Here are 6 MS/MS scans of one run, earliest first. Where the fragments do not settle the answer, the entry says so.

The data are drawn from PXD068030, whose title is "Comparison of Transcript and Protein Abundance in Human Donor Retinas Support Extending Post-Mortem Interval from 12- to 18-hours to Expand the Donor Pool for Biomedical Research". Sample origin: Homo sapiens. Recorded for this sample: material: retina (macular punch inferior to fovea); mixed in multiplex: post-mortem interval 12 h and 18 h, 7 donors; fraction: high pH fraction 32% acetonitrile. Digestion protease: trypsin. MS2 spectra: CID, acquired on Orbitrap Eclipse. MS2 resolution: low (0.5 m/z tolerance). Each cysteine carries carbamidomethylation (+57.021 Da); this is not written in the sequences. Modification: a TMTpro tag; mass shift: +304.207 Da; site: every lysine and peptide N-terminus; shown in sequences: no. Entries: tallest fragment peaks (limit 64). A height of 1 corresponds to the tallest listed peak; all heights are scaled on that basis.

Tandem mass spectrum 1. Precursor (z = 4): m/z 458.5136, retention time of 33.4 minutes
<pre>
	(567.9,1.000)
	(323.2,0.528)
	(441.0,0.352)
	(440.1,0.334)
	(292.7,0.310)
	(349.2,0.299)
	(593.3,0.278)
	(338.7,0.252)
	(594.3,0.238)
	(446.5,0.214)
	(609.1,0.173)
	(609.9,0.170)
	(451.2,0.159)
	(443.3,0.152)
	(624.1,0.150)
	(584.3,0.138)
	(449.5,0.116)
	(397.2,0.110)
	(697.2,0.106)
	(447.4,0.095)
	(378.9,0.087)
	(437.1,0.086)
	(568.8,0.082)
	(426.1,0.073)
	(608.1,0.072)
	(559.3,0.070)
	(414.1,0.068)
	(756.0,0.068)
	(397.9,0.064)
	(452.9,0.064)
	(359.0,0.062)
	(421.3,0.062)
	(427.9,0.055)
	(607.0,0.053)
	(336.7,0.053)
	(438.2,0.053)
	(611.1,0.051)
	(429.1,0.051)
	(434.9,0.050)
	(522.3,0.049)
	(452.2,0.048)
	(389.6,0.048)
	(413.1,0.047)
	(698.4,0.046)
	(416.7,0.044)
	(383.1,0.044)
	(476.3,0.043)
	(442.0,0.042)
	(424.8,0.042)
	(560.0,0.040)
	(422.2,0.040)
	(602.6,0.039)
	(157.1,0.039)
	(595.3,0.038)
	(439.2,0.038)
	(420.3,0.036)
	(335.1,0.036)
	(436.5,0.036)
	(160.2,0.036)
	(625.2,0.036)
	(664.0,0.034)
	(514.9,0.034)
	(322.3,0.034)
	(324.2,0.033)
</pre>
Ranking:
1) AAHIPEN[Deamidated]AKDR (highly likely)
Elemental formula: C67[13C]14H133N19[15N]4O24 | Monoisotopic mass: 1830.0245 Da | Mass error: +0.4 ppm | Order taken from the database: A1-H3, P5-N7, A8-R11
Ions assigned: b_3^2 = 292.7, b_4^2 = 349.2, y_7^3 = 378.9, y_4^2 = 397.2, y_7^2 = 567.9, b_3 = 584.3, b_4 = 697.2, b_4+i = 698.4

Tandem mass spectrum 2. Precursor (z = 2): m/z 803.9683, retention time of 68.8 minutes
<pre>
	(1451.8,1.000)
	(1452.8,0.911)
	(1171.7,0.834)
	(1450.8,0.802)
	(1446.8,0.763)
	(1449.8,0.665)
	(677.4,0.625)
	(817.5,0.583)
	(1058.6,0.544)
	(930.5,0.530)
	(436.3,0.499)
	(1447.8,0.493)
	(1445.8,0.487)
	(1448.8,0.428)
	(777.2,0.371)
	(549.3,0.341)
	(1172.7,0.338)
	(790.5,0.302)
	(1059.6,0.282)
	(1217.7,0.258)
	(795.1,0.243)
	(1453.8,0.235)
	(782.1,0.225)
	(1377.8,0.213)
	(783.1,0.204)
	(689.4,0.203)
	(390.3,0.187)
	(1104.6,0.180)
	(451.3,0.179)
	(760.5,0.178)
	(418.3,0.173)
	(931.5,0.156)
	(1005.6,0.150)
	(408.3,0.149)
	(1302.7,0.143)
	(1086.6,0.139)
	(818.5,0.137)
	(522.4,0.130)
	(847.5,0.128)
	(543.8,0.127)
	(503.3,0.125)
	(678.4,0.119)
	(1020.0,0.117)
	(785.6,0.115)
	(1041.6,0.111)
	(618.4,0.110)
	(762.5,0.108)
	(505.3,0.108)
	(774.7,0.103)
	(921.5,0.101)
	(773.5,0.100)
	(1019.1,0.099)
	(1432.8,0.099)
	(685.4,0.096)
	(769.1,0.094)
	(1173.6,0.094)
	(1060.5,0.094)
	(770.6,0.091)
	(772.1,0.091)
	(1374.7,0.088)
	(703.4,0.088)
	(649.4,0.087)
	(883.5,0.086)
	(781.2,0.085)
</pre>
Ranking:
1) MLQLGGTVIGSAR (almost certain)
Elemental formula: C63[13C]7H124N18[15N]2O20S | Monoisotopic mass: 1605.9197 Da | Mass error: +1.5 ppm | Order taken from the database: G10-A12
Ions assigned: y_4 = 390.3, a_1 = 408.3, b_1 = 436.3, y_5 = 503.3, b_2 = 549.3, a_3 = 649.4, b_3 = 677.4, b_3+i = 678.4, y_7-H2O = 685.4, y_7 = 703.4, y_8 = 760.5, a_4 = 762.5, b_4-NH3 = 773.5, b_4 = 790.5, precursor-H2O^2 = 795.1, y_9 = 817.5, y_9+i = 818.5, b_5 = 847.5, y_10 = 930.5, y_10+i = 931.5, b_7 = 1005.6, y_11-NH3 = 1041.6, y_11 = 1058.6, y_11+i = 1059.6, b_8-H2O = 1086.6, b_8 = 1104.6, y_12 = 1171.7, y_12+i = 1172.7, b_9 = 1217.7, b_12 = 1432.8

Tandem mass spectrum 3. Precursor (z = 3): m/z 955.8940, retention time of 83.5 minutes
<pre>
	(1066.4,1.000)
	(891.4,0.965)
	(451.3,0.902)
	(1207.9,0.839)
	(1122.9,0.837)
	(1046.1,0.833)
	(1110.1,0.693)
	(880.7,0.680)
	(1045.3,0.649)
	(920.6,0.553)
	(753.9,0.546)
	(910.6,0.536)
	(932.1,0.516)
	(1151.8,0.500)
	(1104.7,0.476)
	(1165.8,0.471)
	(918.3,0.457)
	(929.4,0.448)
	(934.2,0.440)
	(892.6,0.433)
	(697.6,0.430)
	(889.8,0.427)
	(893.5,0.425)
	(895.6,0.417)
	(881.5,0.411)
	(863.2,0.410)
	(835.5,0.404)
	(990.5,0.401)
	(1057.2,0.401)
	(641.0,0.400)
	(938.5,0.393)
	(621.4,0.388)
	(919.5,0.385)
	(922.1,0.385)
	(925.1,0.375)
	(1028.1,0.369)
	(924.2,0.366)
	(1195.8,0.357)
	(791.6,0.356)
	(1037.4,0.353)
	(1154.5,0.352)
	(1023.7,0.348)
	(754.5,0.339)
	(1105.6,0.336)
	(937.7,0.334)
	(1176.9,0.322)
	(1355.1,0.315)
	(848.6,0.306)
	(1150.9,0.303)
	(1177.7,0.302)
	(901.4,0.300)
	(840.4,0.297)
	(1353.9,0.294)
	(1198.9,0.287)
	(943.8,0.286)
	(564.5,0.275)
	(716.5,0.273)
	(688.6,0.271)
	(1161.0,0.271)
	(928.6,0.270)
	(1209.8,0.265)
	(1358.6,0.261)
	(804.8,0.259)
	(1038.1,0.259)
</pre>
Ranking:
1) KVETITIIYDCEGLGLK as its M+1 isotope (almost certain)
Elemental formula: C111[13C]21H221N23[15N]6O37S | Monoisotopic mass: 2863.6551 Da | Order taken from the database: K1-T6, D10-C11, G13-L14
Ions assigned: y_1 = 451.3, y_2 = 564.5, y_3 = 621.4, b_6^2 = 641.0, b_7-H2O^2 = 688.6, b_7^2 = 697.6, y_4-H2O = 716.5, b_8^2 = 753.9, y_5 = 791.6, b_9^2 = 835.5, y_6 = 920.6, a_3 = 937.7, b_12^2 = 1037.4, b_13^2 or b_4 = 1066.4, b_14^2 = 1122.9, b_16-H2O^2 = 1198.9, b_16^2 = 1207.9, y_9 = 1358.6

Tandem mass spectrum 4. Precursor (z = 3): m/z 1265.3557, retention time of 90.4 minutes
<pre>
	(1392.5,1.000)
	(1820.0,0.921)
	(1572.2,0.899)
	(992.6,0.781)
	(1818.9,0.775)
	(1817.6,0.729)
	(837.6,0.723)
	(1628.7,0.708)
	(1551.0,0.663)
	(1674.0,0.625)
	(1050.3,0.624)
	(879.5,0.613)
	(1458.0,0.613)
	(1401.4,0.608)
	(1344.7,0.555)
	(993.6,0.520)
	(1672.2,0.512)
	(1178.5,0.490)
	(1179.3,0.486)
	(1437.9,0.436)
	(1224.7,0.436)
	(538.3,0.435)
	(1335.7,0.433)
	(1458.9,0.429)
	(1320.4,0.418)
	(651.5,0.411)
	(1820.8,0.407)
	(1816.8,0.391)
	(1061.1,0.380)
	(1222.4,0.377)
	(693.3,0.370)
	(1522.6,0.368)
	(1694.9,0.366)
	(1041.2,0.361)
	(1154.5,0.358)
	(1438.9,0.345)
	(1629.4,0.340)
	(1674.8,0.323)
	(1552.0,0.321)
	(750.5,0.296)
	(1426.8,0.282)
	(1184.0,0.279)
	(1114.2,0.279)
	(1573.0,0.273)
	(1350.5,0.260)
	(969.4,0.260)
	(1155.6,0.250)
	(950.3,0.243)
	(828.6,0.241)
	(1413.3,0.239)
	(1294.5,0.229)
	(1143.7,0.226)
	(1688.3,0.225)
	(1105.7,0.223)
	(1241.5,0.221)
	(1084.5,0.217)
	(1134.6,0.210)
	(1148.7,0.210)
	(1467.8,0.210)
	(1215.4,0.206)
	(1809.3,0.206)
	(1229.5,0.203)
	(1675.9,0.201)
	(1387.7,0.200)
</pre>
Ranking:
1) ICDFENASKPQSIQESTGSIIEVLSK as its M+1 isotope (highly likely)
Elemental formula: C147[13C]21H277N35[15N]6O54S | Monoisotopic mass: 3792.0437 Da | Order taken from the database: C2-D3, F4-E5, N6-A7, P10-Q11, S12-I13, T17-S19
Ions assigned: y_2 = 538.3, y_3 = 651.5, b_3 = 693.3, y_4 = 750.5, b_9-H2O^2 = 828.6, b_9^2 = 837.6, y_5 = 879.5, b_11^2 = 950.3, b_5 = 969.4, y_6 = 992.6, y_6+i = 993.6, b_13-H2O^2 = 1041.2, b_13^2 = 1050.3, y_17^2 = 1061.1, y_7 = 1105.7, b_14^2 = 1114.2, b_7 = 1154.5, b_7+i = 1155.6, b_15^2 = 1178.5, b_16^2 = 1222.4, b_8 = 1241.5, y_19^2 = 1320.4, b_19^2 = 1344.7, b_20^2 = 1401.4, y_11 = 1437.9, y_11+i = 1438.9, b_21^2 = 1458.0, b_22^2 = 1522.6, y_23^2 = 1551.0, b_23^2 = 1572.2, b_24^2 = 1628.7, b_25^2 = 1672.2, b_9 = 1674.0, b_9+i = 1674.8, y_25^2 = 1688.3, y_13 = 1694.9

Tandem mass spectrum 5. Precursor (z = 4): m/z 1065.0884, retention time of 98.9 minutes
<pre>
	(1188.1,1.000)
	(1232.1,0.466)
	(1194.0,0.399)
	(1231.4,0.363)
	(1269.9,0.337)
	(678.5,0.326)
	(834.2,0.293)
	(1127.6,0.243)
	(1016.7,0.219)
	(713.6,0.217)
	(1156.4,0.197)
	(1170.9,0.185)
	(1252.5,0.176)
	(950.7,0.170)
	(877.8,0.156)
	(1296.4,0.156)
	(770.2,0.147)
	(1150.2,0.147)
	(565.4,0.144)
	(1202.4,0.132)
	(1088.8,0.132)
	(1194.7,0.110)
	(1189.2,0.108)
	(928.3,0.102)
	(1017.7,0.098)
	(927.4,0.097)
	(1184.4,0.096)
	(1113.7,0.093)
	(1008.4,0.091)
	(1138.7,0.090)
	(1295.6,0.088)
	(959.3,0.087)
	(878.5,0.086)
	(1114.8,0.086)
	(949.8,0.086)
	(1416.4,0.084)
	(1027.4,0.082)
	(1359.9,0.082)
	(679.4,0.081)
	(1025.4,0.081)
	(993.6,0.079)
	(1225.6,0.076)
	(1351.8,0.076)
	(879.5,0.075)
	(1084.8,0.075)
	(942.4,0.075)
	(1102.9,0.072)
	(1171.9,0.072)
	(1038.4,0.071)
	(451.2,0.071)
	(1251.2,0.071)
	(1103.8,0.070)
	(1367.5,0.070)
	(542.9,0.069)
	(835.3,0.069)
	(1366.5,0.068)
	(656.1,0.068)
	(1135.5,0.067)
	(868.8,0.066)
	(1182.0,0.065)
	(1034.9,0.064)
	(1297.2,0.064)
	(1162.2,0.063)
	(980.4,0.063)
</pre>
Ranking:
1) IYPHGLVLLDLQSYDGDAQGKEEIDSILNK as its M+1 isotope (almost certain)
Elemental formula: C173[13C]21H310N40[15N]6O59 | Monoisotopic mass: 4255.3198 Da | Order taken from the database: I1-V7, G16-D17, A18-Q19, G20-I24, S26-L28
Ions assigned: y_1 = 451.2, b_7^2 = 542.9, y_2 = 565.4, b_9^2 = 656.1, y_3 or b_3 = 678.5, b_10^2 = 713.6, b_11^2 = 770.2, b_12^2 = 834.2, b_13^2 = 877.8, y_5 = 878.5, b_14^2 = 959.3, y_6 = 993.6, b_15^2 = 1016.7, y_13^2 = 1027.4, b_24^3 or y_7-H2O = 1088.8, b_17^2 = 1102.9, y_16^2 = 1170.9, y_27^3 or b_27^3 = 1194.0, b_19^2 = 1202.4, y_17^2 = 1252.5, y_18^2 = 1295.6, y_19^2 = 1359.9, y_20^2 = 1416.4

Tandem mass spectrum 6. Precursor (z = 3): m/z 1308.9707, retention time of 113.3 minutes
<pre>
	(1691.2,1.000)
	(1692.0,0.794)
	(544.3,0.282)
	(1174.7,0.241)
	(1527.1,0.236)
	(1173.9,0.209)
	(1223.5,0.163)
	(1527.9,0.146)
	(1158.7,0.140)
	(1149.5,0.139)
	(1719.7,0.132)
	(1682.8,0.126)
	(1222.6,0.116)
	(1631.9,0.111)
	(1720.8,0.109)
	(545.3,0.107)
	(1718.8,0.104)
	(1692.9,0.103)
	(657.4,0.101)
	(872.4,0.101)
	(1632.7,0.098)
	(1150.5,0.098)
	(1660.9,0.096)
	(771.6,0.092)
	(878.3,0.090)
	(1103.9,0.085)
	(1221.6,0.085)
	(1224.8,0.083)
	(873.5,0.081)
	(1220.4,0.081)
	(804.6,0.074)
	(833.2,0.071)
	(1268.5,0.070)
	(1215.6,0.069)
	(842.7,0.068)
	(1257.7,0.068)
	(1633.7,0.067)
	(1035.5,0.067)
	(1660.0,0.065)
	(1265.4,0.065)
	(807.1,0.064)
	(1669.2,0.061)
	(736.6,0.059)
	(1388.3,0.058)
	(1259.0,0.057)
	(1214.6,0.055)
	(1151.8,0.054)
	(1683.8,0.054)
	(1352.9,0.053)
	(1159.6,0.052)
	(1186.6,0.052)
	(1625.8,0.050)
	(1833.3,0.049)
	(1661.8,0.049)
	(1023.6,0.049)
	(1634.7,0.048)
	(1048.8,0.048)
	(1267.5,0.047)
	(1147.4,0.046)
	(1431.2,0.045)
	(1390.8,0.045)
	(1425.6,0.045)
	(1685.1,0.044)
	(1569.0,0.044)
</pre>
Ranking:
1) NMALFEEEM[Oxidation]DTSPMVSSLLSGLANYTNLPQGSR as its M+2 isotope (about even)
2) NM[Oxidation]ALFEEEMDTSPMVSSLLSGLANYTNLPQGSR as its M+2 isotope (less likely)
3) NMALFEEEMDTSPM[Oxidation]VSSLLSGLANYTNLPQGSR as its M+2 isotope (less likely)
The site of the modification is ambiguous.
Ions assigned for the leading candidate: y_5 = 544.3, y_5+i = 545.3, y_6 = 657.4, y_8 = 872.4, y_9 = 1035.5, y_10 = 1149.5, y_10+i = 1150.5, b_19-H2O^2 = 1214.6, b_19^2 = 1223.5, b_8 = 1268.5, y_13 = 1390.8, b_12 = 1718.8, b_12+i = 1719.7